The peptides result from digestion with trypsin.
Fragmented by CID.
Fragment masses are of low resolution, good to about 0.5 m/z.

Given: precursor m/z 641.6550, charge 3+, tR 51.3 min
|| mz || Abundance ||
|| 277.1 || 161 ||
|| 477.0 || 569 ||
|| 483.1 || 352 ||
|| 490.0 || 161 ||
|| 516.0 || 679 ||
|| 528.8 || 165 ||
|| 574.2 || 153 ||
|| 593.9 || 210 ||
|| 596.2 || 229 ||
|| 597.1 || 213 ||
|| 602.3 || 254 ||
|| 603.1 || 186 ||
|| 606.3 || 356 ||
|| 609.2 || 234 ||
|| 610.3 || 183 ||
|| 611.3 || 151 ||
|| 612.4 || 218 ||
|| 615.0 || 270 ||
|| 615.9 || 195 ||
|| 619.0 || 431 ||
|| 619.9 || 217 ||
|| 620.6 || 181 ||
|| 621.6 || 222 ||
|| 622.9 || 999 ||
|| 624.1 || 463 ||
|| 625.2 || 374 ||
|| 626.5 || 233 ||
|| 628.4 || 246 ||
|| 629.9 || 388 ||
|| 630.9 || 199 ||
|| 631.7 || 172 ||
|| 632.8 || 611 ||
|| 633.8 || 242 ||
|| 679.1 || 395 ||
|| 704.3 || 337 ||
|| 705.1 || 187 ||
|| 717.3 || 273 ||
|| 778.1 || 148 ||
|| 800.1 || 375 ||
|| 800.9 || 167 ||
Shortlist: {"VYGAVLENPSDVYPNASK": 0.90}
Modified residues: none
Formula: C86H131N21O29
Mass error: +0.5 ppm
Bond coverage: 5 of 17
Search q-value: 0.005
Measured neutral mass: 1921.943 Da
Interpreted peaks: {"b12²⁺": 622.9, "b10²⁺": 516.0, "y6": 679.1, "b13²⁺": 704.3, "y13²⁺": 717.3, "y11²⁺": 596.2}